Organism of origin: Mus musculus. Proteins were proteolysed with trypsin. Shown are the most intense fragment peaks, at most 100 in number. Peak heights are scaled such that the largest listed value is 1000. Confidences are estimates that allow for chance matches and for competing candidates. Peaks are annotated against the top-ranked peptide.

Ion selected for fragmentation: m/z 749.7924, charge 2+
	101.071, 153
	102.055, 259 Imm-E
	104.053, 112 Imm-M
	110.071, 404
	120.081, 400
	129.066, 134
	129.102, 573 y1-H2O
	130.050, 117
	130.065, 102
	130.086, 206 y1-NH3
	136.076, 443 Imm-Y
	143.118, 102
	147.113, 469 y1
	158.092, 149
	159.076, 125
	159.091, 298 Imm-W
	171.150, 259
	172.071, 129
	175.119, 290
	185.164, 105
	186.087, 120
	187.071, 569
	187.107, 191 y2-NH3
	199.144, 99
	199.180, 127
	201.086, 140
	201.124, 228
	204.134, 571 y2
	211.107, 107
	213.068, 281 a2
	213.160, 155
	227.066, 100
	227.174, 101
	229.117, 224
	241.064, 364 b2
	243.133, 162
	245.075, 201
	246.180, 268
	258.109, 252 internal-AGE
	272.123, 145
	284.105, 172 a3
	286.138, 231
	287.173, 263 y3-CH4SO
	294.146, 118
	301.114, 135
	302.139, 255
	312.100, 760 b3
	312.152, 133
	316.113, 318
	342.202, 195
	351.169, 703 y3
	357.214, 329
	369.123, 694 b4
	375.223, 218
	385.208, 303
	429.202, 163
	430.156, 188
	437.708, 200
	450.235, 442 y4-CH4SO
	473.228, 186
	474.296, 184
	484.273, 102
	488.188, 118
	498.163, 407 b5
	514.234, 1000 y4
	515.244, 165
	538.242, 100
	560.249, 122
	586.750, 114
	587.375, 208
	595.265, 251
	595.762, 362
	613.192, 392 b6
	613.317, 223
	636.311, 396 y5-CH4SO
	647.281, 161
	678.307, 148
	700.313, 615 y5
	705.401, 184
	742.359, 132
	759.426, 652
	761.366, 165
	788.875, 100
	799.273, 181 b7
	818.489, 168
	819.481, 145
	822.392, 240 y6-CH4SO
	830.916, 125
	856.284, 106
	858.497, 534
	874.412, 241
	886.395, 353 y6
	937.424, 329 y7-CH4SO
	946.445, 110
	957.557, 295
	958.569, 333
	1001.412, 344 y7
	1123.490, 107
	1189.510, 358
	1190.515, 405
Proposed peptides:
1. C(pyrocam)PAGEDWWYM(ox)GK, probability 75%
Neutral mass: 1497.570 Da